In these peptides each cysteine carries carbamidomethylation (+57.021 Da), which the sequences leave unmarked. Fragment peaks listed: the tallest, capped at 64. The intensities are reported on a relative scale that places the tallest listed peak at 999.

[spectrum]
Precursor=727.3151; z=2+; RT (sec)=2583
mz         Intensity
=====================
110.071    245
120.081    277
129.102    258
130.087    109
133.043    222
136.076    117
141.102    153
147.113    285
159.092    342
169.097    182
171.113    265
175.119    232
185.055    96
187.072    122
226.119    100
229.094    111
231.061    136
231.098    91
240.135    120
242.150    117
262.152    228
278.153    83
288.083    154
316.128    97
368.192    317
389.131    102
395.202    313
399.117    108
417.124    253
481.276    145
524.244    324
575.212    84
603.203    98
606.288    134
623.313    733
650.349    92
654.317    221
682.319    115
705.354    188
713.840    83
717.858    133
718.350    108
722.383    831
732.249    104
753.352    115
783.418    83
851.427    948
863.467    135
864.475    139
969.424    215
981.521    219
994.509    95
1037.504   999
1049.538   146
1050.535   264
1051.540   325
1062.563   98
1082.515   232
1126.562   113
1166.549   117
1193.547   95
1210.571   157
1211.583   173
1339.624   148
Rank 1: DN[Deamidated]GEWEVVEGYR
Reliability: 98%
Alternatives: none
Theoretical neutral mass: 1452.6157 Da
Matched intensity: 49%
Backbone bonds with an ion: 9 of 11
Measured neutral mass: 1452.616 Da
Peak identities:
Imm-Y	136.076
Imm-W	159.092
y1	175.119
int GE	187.072
b2	231.061
b3	288.083
int EW	316.128
a4	389.131
y3	395.202
b4-H2O	399.117
b4	417.124
y4	524.244
a5	575.212
b5	603.203
y5-NH3	606.288
y5	623.313
y6-NH3	705.354
y6	722.383
b6	732.249
y7	851.427
y8	1037.504
y9	1166.549

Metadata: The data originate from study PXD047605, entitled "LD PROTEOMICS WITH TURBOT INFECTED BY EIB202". Organism of origin: Scophthalmus maximus. The sample: material: liver lipid droplets; time: 48 hours post-injection; treatment: PBS injection (control). Proteolytic enzyme: trypsin. Instrument and fragmentation method: Q Exactive HF, HCD.